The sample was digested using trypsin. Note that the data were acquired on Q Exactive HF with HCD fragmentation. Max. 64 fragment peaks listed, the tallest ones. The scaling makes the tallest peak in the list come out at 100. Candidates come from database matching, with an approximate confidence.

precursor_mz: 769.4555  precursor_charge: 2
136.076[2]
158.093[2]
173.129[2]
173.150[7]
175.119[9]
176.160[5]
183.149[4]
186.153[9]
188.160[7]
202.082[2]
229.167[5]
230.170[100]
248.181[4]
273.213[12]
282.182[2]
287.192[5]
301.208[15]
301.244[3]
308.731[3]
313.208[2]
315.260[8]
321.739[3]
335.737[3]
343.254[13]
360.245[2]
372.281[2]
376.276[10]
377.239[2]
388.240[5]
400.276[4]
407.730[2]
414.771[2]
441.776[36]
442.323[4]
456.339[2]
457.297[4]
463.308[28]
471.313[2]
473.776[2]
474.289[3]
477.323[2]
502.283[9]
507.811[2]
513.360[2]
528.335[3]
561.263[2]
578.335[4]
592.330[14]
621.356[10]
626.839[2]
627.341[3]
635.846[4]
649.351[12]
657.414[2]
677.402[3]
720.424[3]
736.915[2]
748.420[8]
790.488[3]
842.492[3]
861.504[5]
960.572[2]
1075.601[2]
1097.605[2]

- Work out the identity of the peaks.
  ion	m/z
intact tag	230.170
y2+	463.308
b1+	301.208
b4+	649.351
a1+	273.213
a4+	621.356
y1+	376.276
b3+	502.283
b5+	748.420
b2+	388.240
b6+	861.504
y3+	578.335
y4+	677.402
y5+	790.488
a3+	474.289
a5+	720.424
a2+	360.245
b8+	1075.601
b7+	960.572

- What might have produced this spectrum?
  1) [TMT6plex]-ASNFVIVDSK[TMT6plex] | 0.99
Probable co-eluting peptide: [TMT6plex]-LVASGANPIALQR [z=2] - y1+ 175.119, b2+ 442.323, b3+ 513.360, b5+ 657.414, b7+ 842.492, y11+ 1097.605